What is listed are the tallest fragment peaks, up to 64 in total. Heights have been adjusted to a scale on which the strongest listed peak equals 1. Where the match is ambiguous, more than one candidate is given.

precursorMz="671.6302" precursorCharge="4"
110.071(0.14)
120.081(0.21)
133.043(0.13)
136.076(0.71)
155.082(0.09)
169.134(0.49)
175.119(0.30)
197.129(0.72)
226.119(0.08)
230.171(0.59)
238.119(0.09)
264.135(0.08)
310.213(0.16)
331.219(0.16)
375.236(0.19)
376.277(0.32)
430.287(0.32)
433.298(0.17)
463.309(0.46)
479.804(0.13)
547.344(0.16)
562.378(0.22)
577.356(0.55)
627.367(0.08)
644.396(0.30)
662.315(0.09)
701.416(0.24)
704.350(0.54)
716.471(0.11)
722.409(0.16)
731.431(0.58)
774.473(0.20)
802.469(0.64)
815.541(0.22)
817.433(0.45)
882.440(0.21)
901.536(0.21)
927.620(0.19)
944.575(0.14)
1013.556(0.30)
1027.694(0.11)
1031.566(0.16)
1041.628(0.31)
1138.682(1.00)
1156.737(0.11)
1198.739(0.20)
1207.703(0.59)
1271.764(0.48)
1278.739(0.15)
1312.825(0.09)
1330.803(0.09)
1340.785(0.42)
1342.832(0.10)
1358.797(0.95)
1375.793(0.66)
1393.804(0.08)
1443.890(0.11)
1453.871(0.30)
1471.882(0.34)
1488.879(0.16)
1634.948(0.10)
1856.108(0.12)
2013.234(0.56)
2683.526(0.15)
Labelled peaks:
- 175.119: y1 +R
- 375.236: y3 +SL
- 944.575: y6 +PK[TMT6plex]D
- 1041.628: y7 +P
- 1138.682: y8 +P
- 331.219: b1 +[TMT6plex]-T
- 430.287: b2 +V
- 577.356: b3 +F
- 731.431: b5 +PG
- 802.469: b6 +A
- 901.536: b7 +V
- 1207.703: y9-H3PO4
- 1278.739: y10-H3PO4
- 1375.793: y11-H3PO4
- 1488.879: y12-H3PO4
- 774.473: a6
- 226.119: int. PGA
- 310.213: int. PVL
- 120.081: imm(F)
- 230.171: cleaved tag
Rank 1: [TMT6plex]-TVFPGAVPVLPAS[Phospho]PPPK[TMT6plex]DSLR (very strong, 99%)
Matched intensity: 39%; Cleavages seen: 11 of 20; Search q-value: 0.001

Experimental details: Origin (species): Homo sapiens. Conditions of this sample: strain: iPSC line with NKX2-1 GFP and SFTPC tdTomato reporters; material: iPSC-derived alveolar epithelial type 2 cells; genotype: doxycycline-inducible KRAS G12D in AAVS1; extract: whole proteome; tmt mix: doxycycline vs vehicle. Cleaved with trypsin. Source instrument: Q Exactive HF-X. Multiply charged fragments may be listed at their singly charged m/z, since the data were charge-deconvoluted.